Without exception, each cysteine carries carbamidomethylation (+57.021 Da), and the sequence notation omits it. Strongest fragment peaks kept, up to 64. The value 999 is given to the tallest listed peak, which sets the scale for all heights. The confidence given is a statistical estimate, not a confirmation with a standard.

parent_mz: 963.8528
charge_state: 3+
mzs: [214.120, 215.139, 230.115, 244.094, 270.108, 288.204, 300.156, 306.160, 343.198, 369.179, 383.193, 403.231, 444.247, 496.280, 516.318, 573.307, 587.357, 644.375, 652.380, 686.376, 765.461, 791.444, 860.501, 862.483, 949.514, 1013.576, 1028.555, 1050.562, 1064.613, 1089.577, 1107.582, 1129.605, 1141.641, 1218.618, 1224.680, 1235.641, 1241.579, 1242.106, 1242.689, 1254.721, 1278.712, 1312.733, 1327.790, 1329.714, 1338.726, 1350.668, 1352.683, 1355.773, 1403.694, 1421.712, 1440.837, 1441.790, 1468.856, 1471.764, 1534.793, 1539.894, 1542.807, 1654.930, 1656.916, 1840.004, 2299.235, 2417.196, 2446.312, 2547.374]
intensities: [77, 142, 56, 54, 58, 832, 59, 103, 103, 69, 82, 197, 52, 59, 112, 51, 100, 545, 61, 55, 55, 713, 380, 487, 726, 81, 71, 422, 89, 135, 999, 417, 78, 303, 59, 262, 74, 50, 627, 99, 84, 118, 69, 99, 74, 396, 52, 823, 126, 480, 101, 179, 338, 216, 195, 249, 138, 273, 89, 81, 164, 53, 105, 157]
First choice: TLQTFIRPGDIILADQGTSAFGAIDLR
ID confidence: very high, 99%
Alternative assignments: nothing close
Elemental formula: C129H209N35O40
Calculated monoisotopic mass: 2888.5396 Da
Precursor error: -1.0 ppm
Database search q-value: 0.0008
Measured neutral mass: 2888.537 Da
Residues the ladder does not order: T1-L2, I6-R7, P8-D10, L26-R27
Peak annotations:
y2: 288.204
y3: 403.231
y4: 516.318
y5: 587.357
y6: 644.375
y7: 791.444
y8: 862.483
y9: 949.514
y10: 1050.562
y11: 1107.582
y12: 1235.641
y13: 1350.668
y14: 1421.712
y15: 1534.793
y22: 2299.235
y23: 2446.312
y24: 2547.374
b2: 215.139
b3: 343.198
b4: 444.247
b7: 860.501
b10: 1129.605
b11: 1242.689
b12: 1355.773
b13: 1468.856
b14: 1539.894
b15: 1654.930
b17: 1840.004
y11-18: 1089.577
y12-17: 1218.618
y14-18: 1403.694
y25-17(2+): 1329.714
b5-18: 573.307
b11-18: 1224.680
QT internal: 230.115
DQ internal: 244.094
PGD internal: 270.108
LAD internal: 300.156
PGDI internal: 383.193
PGDII internal: 496.280

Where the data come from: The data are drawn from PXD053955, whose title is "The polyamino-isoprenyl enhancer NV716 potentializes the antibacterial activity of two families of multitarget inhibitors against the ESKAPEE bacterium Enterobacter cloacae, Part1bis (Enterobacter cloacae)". Species: Enterobacter cloacae. Recorded for this sample: strain: ATCC 23355; material: cell lysate; extract: streptavidin enrichment of click-labelled proteins. Digestion protease: trypsin. The instrument in this experiment was Q Exactive Plus. Note that fragments of known charge are reported as if singly charged.